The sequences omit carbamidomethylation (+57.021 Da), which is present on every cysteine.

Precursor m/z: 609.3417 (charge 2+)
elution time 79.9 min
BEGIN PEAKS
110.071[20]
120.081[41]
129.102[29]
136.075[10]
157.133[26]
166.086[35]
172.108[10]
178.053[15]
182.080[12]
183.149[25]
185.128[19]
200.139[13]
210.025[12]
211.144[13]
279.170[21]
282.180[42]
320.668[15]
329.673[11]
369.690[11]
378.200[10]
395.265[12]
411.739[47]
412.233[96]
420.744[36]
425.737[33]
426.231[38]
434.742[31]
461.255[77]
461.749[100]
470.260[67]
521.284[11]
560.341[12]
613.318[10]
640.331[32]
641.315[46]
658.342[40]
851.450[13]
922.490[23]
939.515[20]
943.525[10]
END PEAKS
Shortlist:
#1 QAAHLHPIAIF: 99%
Elemental formula: C58H88N16O13; Bond coverage: 6 of 10; Order taken from the database: Q1-L5
Assigned peaks:
461.749  b9-17^2
461.255  b9-18^2
470.260  b9^2
641.315  b6-17
282.180  int. PIA
120.081  imm F
658.342  b6
426.231  b8-17^2
166.086  y1
425.737  b8-18^2
640.331  b6-18
434.742  b8^2
157.133  int. IA-28
183.149  int. PI-28
922.490  b9-17
279.170  y2
110.071  imm H
939.515  b9
185.128  int. IA
320.668  b6-18^2
851.450  b8-17
211.144  int. PI
395.265  int. PIAI
560.341  y5
369.690  b7-17^2
329.673  b6^2
521.284  b5
378.200  b7^2
172.108  a2

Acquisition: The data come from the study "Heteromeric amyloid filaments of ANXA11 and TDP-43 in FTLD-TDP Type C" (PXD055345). Taxonomy: Homo sapiens. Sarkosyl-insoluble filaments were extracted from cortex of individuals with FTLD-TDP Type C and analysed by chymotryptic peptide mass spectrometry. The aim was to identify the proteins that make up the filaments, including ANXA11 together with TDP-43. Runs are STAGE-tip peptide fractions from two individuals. Conditions of this sample: material: prefrontal cortex, sarkosyl-insoluble filament extract; clinical group: FTLD-TDP type C; extract: sarkosyl-insoluble, chymotrypsin digest; fraction: 1. Digestion was done with chymotrypsin. Mass spectrometer Q Exactive Plus, fragmentation HCD.